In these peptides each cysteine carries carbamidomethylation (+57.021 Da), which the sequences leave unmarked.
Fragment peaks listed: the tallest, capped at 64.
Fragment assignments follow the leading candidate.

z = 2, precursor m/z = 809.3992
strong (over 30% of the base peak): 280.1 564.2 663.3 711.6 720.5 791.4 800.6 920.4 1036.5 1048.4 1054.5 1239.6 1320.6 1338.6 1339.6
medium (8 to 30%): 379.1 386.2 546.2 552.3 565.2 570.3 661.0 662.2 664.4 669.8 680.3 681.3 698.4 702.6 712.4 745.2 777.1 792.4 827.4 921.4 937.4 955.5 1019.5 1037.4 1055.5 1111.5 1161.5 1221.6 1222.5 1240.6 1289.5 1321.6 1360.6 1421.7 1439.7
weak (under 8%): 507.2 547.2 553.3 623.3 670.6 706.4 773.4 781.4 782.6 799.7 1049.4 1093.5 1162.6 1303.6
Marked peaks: [(280.1, "y2 +TC"), (379.1, "y3 +V"), (507.2, "y4 +Q"), (564.2, "y5 +G"), (663.3, "y6 +V"), (791.4, "y7 +Q"), (920.4, "y8 +E"), (1048.4, "y9 +Q"), (1161.5, "y10 +L"), (1289.5, "y11 +Q"), (1360.6, "y12 +A"), (570.3, "b5"), (698.4, "b6 +Q"), (827.4, "b7 +E"), (955.5, "b8 +Q"), (1054.5, "b9 +V"), (1111.5, "b10 +G"), (1239.6, "b11 +Q"), (1338.6, "b12 +V"), (669.8, "b12 2+"), (1439.7, "b13 +T"), (720.5, "b13 2+"), (546.2, "y5-H2O"), (773.4, "y7-H2O"), (552.3, "b5-H2O"), (680.3, "b6-H2O"), (937.4, "b8-H2O"), (1036.5, "b9-H2O"), (1093.5, "b10-H2O"), (1221.6, "b11-H2O"), (1320.6, "b12-H2O"), (1421.7, "b13-H2O"), (800.6, "precursor-H2O 2+"), (565.2, "y5 isotope"), (664.4, "y6 isotope"), (792.4, "y7 isotope"), (921.4, "y8 isotope"), (1049.4, "y9 isotope"), (1055.5, "b9 isotope"), (1162.6, "y10 isotope"), (1240.6, "b11 isotope"), (1339.6, "b12 isotope")]
Top candidate: EKAQLQEQVGQVTC
Confidence: near certain, 99%
PTMs: only the fixed ones
Formula: C66H112N20O25S
Monoisotopic mass: 1616.7828 Da
Error: +0.6 ppm
Share of listed intensity explained: 82%
Bond coverage: 12 of 13
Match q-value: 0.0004
Neutral mass: 1616.784 Da
Cleavage: one end was not made by the enzyme
Order not fixed by the main ion series: E1-K2

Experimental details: Experimental condition: run type: standard; material: synthetic tryptic peptide pool. Recorded with CID fragmentation (instrument: Orbitrap Fusion ETD). Fragment m/z values are accurate only to about 0.5. Sample: chemically synthesised peptides.